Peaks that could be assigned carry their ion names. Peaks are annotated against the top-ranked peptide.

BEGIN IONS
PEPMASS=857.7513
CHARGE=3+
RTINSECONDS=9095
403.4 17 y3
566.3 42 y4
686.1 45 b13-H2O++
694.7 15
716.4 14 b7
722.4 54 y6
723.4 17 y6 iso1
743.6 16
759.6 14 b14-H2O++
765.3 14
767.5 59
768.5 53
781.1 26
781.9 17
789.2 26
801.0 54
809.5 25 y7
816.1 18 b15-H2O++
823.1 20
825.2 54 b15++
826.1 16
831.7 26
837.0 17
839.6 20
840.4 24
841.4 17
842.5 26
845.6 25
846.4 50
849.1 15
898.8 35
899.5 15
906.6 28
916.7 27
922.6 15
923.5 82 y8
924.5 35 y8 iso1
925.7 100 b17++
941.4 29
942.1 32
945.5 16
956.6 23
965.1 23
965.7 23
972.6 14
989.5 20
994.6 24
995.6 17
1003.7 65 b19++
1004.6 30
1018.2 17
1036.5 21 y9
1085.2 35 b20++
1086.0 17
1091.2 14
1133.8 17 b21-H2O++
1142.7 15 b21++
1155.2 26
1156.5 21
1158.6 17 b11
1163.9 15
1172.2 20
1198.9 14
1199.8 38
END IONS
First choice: LVC(cam)ASNANNTLTEFINSGVYDIR
Confidence in the match: strong
Modifications: carbamidomethylation on C3 | Molecular formula: C110H175N31O38S | Precursor error: -4.4 ppm | Bond coverage: 9 of 22 | Measured neutral mass: 2570.232 Da | Residues the ladder does not order: L1-A7, N8-L11, T12-F14, G18-V19, I22-R23

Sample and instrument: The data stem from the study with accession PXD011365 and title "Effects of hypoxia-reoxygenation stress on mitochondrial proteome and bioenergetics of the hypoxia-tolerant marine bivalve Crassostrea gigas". Sample source (organism): Magallana gigas. Recorded for this sample: material: gill mitochondria; extract: phosphoprotein-enriched mitochondrial proteins. Proteins were cut into peptides with trypsin. Fragmentation was carried out by CID. Fragment masses are of low resolution, good to about 0.5 m/z.